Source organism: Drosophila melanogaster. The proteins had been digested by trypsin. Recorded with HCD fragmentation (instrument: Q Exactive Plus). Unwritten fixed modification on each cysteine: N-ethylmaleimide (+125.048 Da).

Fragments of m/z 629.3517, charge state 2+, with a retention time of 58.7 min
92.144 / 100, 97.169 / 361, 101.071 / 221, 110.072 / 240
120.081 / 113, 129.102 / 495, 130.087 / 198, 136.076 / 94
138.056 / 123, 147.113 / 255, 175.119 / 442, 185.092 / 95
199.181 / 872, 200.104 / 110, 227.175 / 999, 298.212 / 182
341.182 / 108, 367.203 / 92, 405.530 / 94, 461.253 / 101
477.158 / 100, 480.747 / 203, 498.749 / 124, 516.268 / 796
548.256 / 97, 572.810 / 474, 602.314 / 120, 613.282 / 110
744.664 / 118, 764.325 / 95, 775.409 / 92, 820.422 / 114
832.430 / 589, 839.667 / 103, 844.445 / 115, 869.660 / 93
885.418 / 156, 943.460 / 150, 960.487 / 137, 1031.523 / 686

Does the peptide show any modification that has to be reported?
No reportable modification.

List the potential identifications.
* ILAQGGEKWQK [firm, 99%]

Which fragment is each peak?
147.113: y1
461.253: y3
775.409: y6
832.430: y7
960.487: y8
480.747: y8^2
1031.523: y9
516.268: y9^2
572.810: y10^2
227.175: b2
298.212: b3
129.102: y1-H2O
130.087: y1-NH3
943.460: y8-NH3
199.181: a2
200.104: int(AQ)
101.071: immonium Q

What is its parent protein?
Myb-binding protein 1A (Mybbp1A, Q9W5E4), residues 1085 to 1095; number of other genes with the same peptide: 1.

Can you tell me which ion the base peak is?
m/z 227.175 = b2; the first 2 residues (IL), charge 1+.

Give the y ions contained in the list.
y1, y3, y6, y7, y8, y9 and y10.